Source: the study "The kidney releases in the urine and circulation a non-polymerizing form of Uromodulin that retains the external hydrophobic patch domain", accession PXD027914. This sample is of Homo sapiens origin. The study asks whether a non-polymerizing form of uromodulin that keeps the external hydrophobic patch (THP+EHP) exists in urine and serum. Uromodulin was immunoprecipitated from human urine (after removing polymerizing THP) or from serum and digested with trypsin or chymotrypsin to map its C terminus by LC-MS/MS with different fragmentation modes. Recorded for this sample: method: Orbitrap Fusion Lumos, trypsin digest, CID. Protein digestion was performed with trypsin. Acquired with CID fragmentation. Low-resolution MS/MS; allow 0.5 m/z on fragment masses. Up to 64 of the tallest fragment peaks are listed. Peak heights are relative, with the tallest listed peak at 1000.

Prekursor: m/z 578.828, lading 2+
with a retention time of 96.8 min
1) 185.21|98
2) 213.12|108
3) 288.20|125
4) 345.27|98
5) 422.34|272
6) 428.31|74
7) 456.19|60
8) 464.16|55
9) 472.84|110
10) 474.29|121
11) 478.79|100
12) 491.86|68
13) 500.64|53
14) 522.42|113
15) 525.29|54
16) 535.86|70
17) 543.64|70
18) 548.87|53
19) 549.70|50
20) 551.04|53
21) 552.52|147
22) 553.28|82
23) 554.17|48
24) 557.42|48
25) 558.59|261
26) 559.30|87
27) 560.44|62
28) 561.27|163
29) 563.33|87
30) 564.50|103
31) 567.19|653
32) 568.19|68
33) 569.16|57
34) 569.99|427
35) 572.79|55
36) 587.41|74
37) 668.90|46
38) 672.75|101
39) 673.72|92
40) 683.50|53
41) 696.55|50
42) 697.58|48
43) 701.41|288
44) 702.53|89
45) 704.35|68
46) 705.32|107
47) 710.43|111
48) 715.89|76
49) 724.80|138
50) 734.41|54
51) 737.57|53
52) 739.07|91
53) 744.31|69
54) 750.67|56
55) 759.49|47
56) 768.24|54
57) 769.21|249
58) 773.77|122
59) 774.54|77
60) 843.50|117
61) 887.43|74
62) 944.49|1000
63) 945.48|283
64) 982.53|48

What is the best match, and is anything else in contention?
LVGWNLEGLR (confidence 0.99)

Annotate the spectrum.
185.21,a2+
213.12,b2+
288.20,y2+
345.27,y3+
428.31,a4+
472.84,y8++
474.29,y4+
522.42,y9++
569.99,p-H2O++
587.41,y5+
701.41,y6+
702.53,y6+ 13C
887.43,y7+
944.49,y8+
945.48,y8+ 13C
982.53,b9+